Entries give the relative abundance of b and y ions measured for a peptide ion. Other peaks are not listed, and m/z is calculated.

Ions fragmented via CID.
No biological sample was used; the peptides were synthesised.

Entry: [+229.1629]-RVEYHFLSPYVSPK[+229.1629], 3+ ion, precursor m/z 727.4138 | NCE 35
[307.695] 0.01 = b3++
[330.218] 0.02 = y4++
[376.276] 0.40 = y1
[386.271] 0.02 = b1
[389.226] 0.01 = b4++
[457.756] 0.33 = b5++
[460.276] 0.19 = y6++
[473.328] 0.77 = y2
[485.340] 0.04 = b2
[503.792] 0.06 = y7++
[531.290] 0.69 = b6++
[560.361] 0.68 = y3
[587.832] 1.00 = b7++
[614.382] 0.17 = b3
[631.348] 0.57 = b8++
[633.868] 0.02 = y9++
[659.429] 0.34 = y4
[679.875] 0.10 = b9++
[702.398] 0.11 = y10++
[761.406] 0.60 = b10++
[777.446] 0.06 = b4
[783.930] 0.04 = y11++
[810.940] 0.80 = b11++
[822.492] 0.19 = y5
[848.451] 0.06 = y12++
[854.456] 0.40 = b12++
[897.985] 0.03 = y13++
[902.983] 0.08 = b13++
[914.505] 0.13 = b5
[919.545] 0.94 = y6
[1006.577] 0.39 = y7
[1061.573] 0.06 = b6
[1119.661] 0.10 = y8
[1174.657] 0.12 = b7
[1261.689] 0.17 = b8
[1266.729] 0.04 = y9

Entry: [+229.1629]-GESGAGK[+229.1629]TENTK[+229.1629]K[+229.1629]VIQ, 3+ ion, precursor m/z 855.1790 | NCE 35
[359.229] 0.04 = y3
[416.234] 0.22 = b2
[503.266] 0.04 = b3
[523.306] 0.04 = b7++
[537.376] 0.09 = y5++
[560.288] 0.09 = b4
[573.830] 0.09 = b8++
[587.900] 0.17 = y6++
[631.325] 0.13 = b5
[638.351] 0.39 = b9++
[688.346] 0.22 = b6
[695.372] 0.17 = b10++
[709.443] 0.09 = y8++
[716.487] 0.39 = y4
[745.896] 0.17 = b11++
[759.966] 1.00 = y9++
[924.525] 0.22 = b12++
[938.595] 0.04 = y10++
[967.106] 0.09 = y11++
[1002.625] 0.13 = y12++
[1031.135] 0.26 = y13++
[1045.604] 0.13 = b7
[1073.745] 0.48 = y5
[1074.651] 0.87 = y14++
[1139.173] 0.22 = y15++
[1146.652] 0.04 = b8
[1152.688] 0.09 = b14++
[1174.792] 0.22 = y6
[1209.230] 0.17 = b15++
[1275.694] 0.17 = b9
[1288.835] 0.26 = y7

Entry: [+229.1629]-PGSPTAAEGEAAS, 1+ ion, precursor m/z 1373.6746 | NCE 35
[384.244] 0.01 = b2
[471.276] 0.19 = b3
[669.377] 0.17 = b5
[740.414] 0.34 = b6
[811.451] 0.36 = b7
[903.405] 0.05 = y10
[940.494] 0.69 = b8
[997.515] 0.20 = b9
[1126.558] 0.90 = b10
[1197.595] 0.86 = b11
[1268.632] 1.00 = b12

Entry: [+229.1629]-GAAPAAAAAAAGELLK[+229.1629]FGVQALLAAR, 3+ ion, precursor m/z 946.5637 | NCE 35
[287.192] 0.05 = b1
[317.193] 0.05 = y3
[358.229] 0.15 = b2
[421.266] 0.05 = y8++
[429.266] 0.30 = b3
[430.277] 0.08 = y4
[449.777] 0.05 = y9++
[523.311] 0.10 = y10++
[526.319] 0.10 = b4
[543.361] 0.15 = y5
[597.356] 0.25 = b5
[614.398] 0.18 = y6
[668.393] 0.35 = b6
[701.940] 0.35 = y11++
[739.430] 0.20 = b7
[742.457] 0.27 = y7
[758.482] 0.32 = y12++
[810.467] 0.32 = b8
[815.024] 0.45 = y13++
[841.525] 0.30 = y8
[879.546] 0.40 = y14++
[881.504] 0.55 = b9
[897.038] 0.95 = b16++
[898.547] 0.58 = y9
[908.056] 0.73 = y15++
[952.541] 0.18 = b10
[970.572] 0.30 = b17++
[979.093] 0.25 = y17++
[999.083] 0.20 = b18++
[1014.612] 0.43 = y18++
[1023.578] 0.20 = b11
[1045.615] 0.45 = y10
[1048.617] 0.43 = b19++
[1050.130] 0.22 = y19++
[1080.600] 0.18 = b12
[1085.649] 0.52 = y20++
[1112.646] 0.38 = b20++
[1121.168] 0.20 = y21++
[1148.165] 0.60 = b21++
[1156.686] 0.25 = y22++
[1204.707] 1.00 = b22++
[1209.642] 0.40 = b13
[1240.731] 0.20 = y24++
[1261.249] 0.30 = b23++
[1276.250] 0.27 = y25++
[1296.768] 0.50 = b24++
[1322.727] 0.12 = b14
[1332.286] 0.43 = b25++
[1402.873] 0.22 = y11
[1435.811] 0.10 = b15
[1515.957] 0.30 = y12
[1629.041] 0.10 = y13
[1758.084] 0.02 = y14
[1793.068] 0.02 = b16
[1815.105] 0.08 = y15
[1886.142] 0.05 = y16
[1957.180] 0.02 = y17

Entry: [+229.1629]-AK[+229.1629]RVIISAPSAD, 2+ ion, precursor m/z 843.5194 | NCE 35
[301.207] 0.03 = b1
[389.167] 0.27 = y4
[460.204] 0.07 = y5
[570.405] 0.33 = b6++
[613.921] 0.37 = b7++
[649.440] 0.50 = b8++
[658.465] 0.07 = b2
[693.419] 0.10 = y11++
[697.966] 0.23 = b9++
[741.482] 0.67 = b10++
[777.001] 1.00 = b11++
[814.566] 0.13 = b3
[872.472] 0.03 = y9
[913.635] 0.03 = b4
[1026.719] 0.13 = b5
[1028.573] 0.03 = y10
[1139.803] 0.13 = b6
[1226.835] 0.07 = b7
[1297.872] 0.30 = b8
[1385.831] 0.03 = y11

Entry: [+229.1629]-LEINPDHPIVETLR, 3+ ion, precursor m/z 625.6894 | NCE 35
[288.203] 0.02 = y2
[343.254] 0.02 = b1
[389.251] 0.07 = y3
[414.253] 0.30 = y7++
[472.297] 0.08 = b2
[482.782] 0.26 = y8++
[518.293] 0.06 = y4
[524.785] 0.87 = b7++
[540.296] 0.02 = y9++
[573.311] 0.05 = b8++
[585.381] 0.07 = b3
[588.822] 0.13 = y10++
[617.362] 0.15 = y5
[629.853] 0.01 = b9++
[645.844] 0.01 = y11++
[679.388] 0.05 = b10++
[699.424] 0.34 = b4
[702.386] 0.07 = y12++
[730.446] 0.11 = y6
[743.909] 0.07 = b11++
[766.907] 0.01 = y13++
[794.433] 0.03 = b12++
[796.477] 0.02 = b5
[827.499] 1.00 = y7
[850.975] 0.02 = b13++
[911.504] 0.53 = b6
[964.557] 0.06 = y8
[1048.562] 0.09 = b7